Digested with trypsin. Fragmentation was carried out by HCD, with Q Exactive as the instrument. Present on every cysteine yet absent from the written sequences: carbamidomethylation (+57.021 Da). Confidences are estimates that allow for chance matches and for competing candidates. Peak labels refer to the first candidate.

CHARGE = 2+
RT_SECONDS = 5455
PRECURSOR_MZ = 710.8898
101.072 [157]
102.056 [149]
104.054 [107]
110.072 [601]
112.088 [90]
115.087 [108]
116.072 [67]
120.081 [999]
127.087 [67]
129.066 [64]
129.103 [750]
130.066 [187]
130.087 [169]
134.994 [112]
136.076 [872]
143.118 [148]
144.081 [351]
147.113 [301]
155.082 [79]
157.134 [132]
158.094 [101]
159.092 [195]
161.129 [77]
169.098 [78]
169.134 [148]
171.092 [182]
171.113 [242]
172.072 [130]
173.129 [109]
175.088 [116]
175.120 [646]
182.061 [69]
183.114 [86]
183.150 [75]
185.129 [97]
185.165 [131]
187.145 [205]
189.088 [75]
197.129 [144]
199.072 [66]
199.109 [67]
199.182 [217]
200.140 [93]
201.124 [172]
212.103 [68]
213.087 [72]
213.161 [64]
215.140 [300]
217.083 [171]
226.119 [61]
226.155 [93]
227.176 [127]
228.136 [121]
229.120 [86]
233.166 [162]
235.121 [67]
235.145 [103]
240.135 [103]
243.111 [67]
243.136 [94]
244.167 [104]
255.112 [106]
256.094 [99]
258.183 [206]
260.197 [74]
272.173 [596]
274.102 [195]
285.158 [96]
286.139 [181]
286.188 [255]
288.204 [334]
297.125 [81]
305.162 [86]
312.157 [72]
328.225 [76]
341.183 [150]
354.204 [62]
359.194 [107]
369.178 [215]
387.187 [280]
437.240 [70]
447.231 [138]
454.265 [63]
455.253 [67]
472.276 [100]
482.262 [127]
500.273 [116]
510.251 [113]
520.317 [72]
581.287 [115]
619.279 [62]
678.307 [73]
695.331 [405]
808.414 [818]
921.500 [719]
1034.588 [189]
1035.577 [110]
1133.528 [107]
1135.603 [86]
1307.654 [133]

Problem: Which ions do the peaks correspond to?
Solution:
175.120: y1 +R
510.251: y4 +GMF
581.287: y5 +A
695.331: y6 +N
808.414: y7 +L
921.500: y8 +I
1034.588: y9 +L
171.113: b2 +IG
286.139: b3 +D
387.187: b4 +T
500.273: b5 +L
158.094: y1-NH3
305.162: y2-NH3
678.307: y6-NH3
369.178: b4-H2O
482.262: b5-H2O
143.118: a2
359.194: a4
472.276: a5
243.111: NAG internal
256.094: GDT-H2O internal
274.102: GDT internal
328.225: TLI internal
104.054: imm. M
112.088: imm. R-NH3
120.081: imm. F

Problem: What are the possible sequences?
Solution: IGDTLILNAGMFR
Reliability: very high
Alternative assignments: n/a